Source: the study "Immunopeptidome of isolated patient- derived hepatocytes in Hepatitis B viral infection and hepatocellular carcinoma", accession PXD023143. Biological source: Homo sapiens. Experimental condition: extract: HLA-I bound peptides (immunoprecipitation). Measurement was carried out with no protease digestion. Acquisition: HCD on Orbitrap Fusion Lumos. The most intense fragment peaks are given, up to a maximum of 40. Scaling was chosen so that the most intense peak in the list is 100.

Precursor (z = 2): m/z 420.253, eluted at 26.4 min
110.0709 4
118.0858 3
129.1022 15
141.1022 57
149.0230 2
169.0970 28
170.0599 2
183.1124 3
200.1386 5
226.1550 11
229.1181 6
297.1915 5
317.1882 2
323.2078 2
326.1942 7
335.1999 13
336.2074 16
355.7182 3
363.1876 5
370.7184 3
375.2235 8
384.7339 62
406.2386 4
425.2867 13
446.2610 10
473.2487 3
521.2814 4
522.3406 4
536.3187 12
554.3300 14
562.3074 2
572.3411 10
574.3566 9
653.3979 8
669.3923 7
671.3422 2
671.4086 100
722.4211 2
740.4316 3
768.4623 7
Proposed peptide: APPKAKEV (prob. 99%)
Backbone bonds with an ion: 7 of 7; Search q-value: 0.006; Source protein: Alcohol dehydrogenase 6 (ADH6, P28332); Observed mass: 838.491 Da; Residues whose order the peaks leave open: none
Labelled peaks:
118.0858,y1
141.1022,a2
169.0970,b2
200.1386,int. KA
226.1550,int. PK
229.1181,y2-H2O
297.1915,b6^2
323.2078,int. PPK
336.2074,y6^2
375.2235,y3
384.7339,y7^2
425.2867,int. PKAK
446.2610,y4
522.3406,int. PPKAK
554.3300,int. PKAKE
574.3566,y5
653.3979,y6-H2O
671.4086,y6
722.4211,b7
768.4623,y7